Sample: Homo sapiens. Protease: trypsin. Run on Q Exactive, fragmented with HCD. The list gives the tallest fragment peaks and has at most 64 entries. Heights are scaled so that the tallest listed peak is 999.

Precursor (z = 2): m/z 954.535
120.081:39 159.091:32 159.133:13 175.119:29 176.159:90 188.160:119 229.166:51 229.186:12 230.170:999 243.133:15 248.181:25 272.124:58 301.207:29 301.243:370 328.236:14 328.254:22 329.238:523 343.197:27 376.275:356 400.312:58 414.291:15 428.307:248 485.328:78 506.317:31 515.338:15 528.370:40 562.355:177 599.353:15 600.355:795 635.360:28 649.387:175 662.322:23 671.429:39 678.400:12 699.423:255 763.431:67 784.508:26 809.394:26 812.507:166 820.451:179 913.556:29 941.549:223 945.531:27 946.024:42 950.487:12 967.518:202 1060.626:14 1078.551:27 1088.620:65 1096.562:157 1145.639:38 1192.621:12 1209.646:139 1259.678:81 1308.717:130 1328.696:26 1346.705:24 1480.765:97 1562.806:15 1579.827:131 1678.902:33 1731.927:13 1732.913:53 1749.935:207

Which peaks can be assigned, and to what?
ion	m/z
y1 +K(tmt)	376.275
y2 +W	562.355
y3 +S	649.387
y4 +N	763.431
y5 +G	820.451
y6 +F	967.518
y7 +E	1096.562
y8 +L	1209.646
y9 +V	1308.717
y11 +GD	1480.765
y12 +V	1579.827
b1 +(tmt)-V	329.238
b2 +V	428.307
b3 +G	485.328
b4 +D	600.355
b5 +V	699.423
b6 +L	812.507
b7 +E	941.549
b8 +F	1088.620
b9 +G	1145.639
b10 +N	1259.678
b11 +S	1346.705
y6-NH3	950.487
y7-H2O	1078.551
y8-NH3	1192.621
y12-NH3	1562.806
b11-H2O	1328.696
a1	301.243
a2	400.312
a5	671.429
a6	784.508
a7	913.556
a8	1060.626
precursor-H2O^2	945.531
precursor-NH3^2	946.024
int LE	243.133
int VGD	272.124
immonium F	120.081
immonium W	159.091
intact tag	230.170

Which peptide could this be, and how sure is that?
{"(tmt)-VVGDVLEFGNSWK(tmt)": "99%"}

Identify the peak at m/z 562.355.
The peak at m/z 562.355 belongs to y2, i.e. the last 2 residues (WK), charge 1+.

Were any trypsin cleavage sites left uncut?
No missed sites.

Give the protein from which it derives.
Mucin-5AC (MUC5AC, P98088), residues 1054 to 1066.

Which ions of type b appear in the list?
b1, b2, b3, b4, b5, b6, b7, b8, b9, b10 and b11.